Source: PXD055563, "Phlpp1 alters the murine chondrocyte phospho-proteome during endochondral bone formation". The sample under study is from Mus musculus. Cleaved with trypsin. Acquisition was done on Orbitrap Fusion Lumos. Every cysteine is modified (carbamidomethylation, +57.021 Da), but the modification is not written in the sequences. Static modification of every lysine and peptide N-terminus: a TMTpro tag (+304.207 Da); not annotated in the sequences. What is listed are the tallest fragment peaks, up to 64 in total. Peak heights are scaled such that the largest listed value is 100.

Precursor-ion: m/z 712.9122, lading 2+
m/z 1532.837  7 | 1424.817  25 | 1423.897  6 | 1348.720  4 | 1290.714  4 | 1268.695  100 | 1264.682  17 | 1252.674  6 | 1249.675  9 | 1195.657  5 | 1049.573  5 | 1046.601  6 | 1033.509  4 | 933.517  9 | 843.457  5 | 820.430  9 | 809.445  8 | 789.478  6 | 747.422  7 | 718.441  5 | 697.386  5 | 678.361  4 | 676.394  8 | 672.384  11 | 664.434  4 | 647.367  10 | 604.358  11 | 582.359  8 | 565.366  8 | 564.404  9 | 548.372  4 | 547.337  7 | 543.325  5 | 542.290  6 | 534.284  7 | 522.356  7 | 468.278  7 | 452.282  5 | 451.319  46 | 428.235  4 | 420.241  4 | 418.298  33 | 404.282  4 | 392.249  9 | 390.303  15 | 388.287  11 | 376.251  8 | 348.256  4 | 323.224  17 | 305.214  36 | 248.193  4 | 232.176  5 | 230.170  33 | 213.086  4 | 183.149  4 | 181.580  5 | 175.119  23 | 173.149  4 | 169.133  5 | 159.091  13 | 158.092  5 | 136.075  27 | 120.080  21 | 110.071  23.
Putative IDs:
  AATGAISAVFGR: probable, 90%
PTMs: only the fixed ones
Molecular formula: C57[13C]7H106N16[15N]2O18
Mass error: -0.7 ppm
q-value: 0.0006
Taxon: Mus musculus
Observed mass: 1423.810 Da
Residues the ladder does not order: A2-A5, S7-G11
Marked peaks: imm(F) 120.080, y1-NH3 158.092, y1 175.119, intact tag 305.214, a1 348.256, b1 376.251, b5 676.394, b6 789.478, y11 1049.573, p 1424.817